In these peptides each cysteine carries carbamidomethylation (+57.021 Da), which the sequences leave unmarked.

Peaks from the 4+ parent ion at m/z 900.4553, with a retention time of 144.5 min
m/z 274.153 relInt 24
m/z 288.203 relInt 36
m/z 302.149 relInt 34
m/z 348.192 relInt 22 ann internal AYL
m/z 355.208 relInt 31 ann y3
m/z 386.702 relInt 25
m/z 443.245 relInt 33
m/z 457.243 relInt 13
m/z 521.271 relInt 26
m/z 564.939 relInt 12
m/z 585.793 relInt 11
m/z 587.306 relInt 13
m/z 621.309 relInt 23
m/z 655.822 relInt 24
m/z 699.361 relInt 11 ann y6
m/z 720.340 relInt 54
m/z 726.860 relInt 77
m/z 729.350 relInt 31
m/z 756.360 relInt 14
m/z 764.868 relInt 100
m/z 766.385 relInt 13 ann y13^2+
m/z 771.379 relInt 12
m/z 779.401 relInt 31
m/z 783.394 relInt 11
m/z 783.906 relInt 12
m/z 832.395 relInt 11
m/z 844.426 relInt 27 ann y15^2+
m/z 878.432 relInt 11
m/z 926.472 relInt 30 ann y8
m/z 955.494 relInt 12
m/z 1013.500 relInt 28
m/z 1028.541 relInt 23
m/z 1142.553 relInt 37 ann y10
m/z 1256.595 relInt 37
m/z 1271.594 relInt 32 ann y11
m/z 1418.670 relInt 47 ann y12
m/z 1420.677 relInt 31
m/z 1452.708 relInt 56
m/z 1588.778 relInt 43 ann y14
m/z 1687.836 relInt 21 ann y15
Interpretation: FQSSAVM[Oxidation]ALQEAREAYLVGLFEDTNLCAIHAK 90%
Modifications: oxidation on M7; Molecular formula: C158H248N42O50S2; Matched intensity: 28%; Bond coverage: 9 of 31; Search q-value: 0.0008

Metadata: organism=Homo sapiens. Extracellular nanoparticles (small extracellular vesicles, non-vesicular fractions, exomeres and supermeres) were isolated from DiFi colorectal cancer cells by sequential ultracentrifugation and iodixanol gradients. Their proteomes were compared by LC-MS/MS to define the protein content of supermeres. Digestion: trypsin. The instrument was Q Exactive Plus, and the fragmentation method was HCD.